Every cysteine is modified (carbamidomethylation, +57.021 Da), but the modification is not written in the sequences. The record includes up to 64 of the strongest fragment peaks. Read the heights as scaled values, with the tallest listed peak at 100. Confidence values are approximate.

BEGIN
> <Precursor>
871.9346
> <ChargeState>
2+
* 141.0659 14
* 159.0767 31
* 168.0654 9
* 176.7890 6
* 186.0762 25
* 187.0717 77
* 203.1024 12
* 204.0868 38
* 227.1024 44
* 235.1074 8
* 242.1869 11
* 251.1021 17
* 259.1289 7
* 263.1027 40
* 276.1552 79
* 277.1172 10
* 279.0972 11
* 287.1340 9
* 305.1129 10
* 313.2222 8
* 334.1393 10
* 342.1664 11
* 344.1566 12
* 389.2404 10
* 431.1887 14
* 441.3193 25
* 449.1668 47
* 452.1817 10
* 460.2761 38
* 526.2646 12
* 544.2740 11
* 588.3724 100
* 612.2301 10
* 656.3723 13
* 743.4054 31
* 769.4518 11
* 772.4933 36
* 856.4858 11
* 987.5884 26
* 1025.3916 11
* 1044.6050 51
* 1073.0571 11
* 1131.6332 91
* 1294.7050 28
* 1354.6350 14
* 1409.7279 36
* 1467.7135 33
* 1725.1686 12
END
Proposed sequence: GEFDYSGSQAIKALKE (confidence 99%)
Mods: none
Chemical formula: C77H119N19O27
Calculated monoisotopic mass: 1741.8523 Da
Cleavages seen: 11 of 15
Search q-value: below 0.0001
Order not fixed by the main ion series: G1-E2, S8-Q9, A10-I11, K15-E16
Fragment annotation:
mz,ion
276.1552,y2
389.2404,y3
460.2761,y4
588.3724,y5
772.4933,y7
987.5884,y9
1044.6050,y10
1131.6332,y11
1294.7050,y12
1409.7279,y13
187.0717,b2
334.1393,b3
449.1668,b4
612.2301,b5
1354.6350,b13
1467.7135,b14
259.1289,y2-NH3
1025.3916,b10-NH3
159.0767,a2
235.1074,internal FD-CO
242.1869,internal IK
251.1021,internal YS
263.1027,internal FD
277.1172,internal EF
279.0972,internal DY
287.1340,internal SQA
313.2222,internal AIK
344.1566,internal GSQA
441.3193,internal KALK

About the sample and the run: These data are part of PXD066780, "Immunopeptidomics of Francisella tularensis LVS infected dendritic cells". Undigested sample; no protease applied. These spectra were measured on Q Exactive.